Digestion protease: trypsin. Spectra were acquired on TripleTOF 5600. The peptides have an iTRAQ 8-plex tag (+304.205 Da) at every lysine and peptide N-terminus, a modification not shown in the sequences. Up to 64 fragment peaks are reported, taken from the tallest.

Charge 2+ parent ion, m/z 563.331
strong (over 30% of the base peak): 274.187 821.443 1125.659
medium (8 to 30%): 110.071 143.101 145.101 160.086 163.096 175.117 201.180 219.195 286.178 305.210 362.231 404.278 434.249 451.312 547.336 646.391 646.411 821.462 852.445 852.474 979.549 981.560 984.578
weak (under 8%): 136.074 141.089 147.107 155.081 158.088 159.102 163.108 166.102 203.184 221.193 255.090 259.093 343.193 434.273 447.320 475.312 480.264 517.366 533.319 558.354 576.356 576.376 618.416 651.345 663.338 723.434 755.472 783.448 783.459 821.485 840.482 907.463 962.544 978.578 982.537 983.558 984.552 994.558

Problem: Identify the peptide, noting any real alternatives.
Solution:
1) GLTFEVR (99%)

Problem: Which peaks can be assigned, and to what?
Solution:
175.12 y1+
274.19 y2+
651.35 y5+
362.23 b1+
475.31 b2+
576.36 b3+
723.43 b4+
852.47 b5+
558.35 b3-H2O+
447.32 a2+
305.21 tag ion